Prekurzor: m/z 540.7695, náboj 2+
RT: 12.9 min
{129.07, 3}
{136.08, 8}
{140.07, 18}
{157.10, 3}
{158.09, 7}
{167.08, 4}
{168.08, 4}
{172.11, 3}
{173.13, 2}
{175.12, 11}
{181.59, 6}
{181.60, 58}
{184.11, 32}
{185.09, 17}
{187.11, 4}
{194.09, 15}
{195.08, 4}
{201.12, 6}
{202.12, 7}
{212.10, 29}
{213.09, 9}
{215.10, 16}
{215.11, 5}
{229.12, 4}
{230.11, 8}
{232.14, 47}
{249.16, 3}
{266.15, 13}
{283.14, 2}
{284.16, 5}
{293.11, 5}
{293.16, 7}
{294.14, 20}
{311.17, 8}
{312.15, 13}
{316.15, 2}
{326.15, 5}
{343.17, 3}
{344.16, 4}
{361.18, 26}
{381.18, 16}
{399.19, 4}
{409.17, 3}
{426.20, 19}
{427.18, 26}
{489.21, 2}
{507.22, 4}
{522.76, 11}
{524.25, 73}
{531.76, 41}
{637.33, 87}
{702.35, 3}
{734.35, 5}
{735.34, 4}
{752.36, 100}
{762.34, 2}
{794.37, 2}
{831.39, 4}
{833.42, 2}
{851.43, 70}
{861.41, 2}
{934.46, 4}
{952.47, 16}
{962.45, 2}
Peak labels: y1 +R 175.12 | y2 +G 232.14 | y3 +E 361.18 | y4 +Y 524.25 | y5 +L 637.33 | y6 +D 752.36 | y7 +V 851.43 | y8 +T 952.47 | b2 +QT 230.11 | y1-NH3 158.09 | y2-NH3 215.11 | y3-H2O 343.17 | y3-NH3 344.16 | y4-NH3 507.22 | y6-H2O 734.35 | y6-NH3 735.34 | y7-H2O 833.42 | y8-H2O 934.46 | b2-H2O 212.10 | b2-NH3 213.09 | b3-H2O 311.17 | b3-NH3 312.15 | b4-H2O 426.20 | b4-NH3 427.18 | b6-H2O 702.35 | b7-H2O 831.39 | a2 202.12 | precursor-H2O++ 531.76 | int. TV-CO 173.13 | int. VD-CO 187.11 | int. TV 201.12 | int. VD 215.10 | int. DL 229.12 | int. YE 293.11 | int. TVD 316.15 | Y immonium 136.08
Call: QTVDLYEGR [99%]
Modifications: none
Calculated mass: 1079.5247 Da
Observed mass: 1079.524 Da
Termini: one end was not made by the enzyme

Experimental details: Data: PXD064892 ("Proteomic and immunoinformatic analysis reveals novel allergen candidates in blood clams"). Digestion was done with trypsin. Instrument for these spectra: Orbitrap Exploris 240.